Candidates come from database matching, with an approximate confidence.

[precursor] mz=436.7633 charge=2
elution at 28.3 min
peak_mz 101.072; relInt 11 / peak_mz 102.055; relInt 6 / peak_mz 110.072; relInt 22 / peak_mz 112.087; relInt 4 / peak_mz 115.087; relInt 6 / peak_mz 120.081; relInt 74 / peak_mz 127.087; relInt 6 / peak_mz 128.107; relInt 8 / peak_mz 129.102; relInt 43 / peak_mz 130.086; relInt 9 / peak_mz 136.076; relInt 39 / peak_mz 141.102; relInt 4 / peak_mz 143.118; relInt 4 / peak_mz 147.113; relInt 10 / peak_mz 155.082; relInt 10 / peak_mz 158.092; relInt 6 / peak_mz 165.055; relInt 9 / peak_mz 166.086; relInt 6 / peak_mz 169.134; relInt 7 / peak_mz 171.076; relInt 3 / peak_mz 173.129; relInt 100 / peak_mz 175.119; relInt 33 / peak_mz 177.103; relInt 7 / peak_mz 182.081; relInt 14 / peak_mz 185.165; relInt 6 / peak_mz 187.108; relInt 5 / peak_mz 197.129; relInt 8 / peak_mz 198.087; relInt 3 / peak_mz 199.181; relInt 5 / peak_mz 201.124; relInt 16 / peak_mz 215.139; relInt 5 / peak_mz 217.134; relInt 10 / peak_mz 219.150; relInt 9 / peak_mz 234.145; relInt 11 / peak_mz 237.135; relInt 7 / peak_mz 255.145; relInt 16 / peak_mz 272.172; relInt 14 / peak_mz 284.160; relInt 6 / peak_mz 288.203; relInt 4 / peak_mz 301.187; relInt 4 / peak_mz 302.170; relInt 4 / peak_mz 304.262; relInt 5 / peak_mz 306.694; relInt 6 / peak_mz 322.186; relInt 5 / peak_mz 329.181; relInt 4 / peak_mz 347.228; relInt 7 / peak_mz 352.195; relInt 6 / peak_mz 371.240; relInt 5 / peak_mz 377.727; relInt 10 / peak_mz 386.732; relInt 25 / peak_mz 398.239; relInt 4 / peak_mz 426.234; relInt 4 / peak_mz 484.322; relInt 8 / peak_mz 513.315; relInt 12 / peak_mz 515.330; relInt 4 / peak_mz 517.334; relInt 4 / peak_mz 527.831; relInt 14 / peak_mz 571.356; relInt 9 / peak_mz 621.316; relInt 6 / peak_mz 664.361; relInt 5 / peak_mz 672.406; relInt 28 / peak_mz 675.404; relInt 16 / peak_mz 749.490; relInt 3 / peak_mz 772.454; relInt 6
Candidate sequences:
* TVTSLVPR (confident)
Modifications: none | Formula: C38H69N11O12 | Monoisotopic mass: 871.5127 Da | Error: -0.8 ppm | Matched intensity: 34% | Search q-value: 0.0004 | Order not fixed by the main ion series: T1-V2
Assigned peaks: 175.119 = y1; 272.172 = y2; 371.240 = y3; 484.322 = y4; 571.356 = y5; 672.406 = y6; 201.124 = b2; 302.170 = b3; 158.092 = y1-NH3; 255.145 = y2-NH3; 377.727 = y7-NH3 2+; 284.160 = b3-H2O; 173.129 = a2; 112.087 = R-NH3 immonium

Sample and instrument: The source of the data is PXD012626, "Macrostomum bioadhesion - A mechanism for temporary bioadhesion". The sample was sourced from Macrostomum lignano. The sample: strain: DV1. The protease here was trypsin. Mass spectrometer Q Exactive, fragmentation HCD.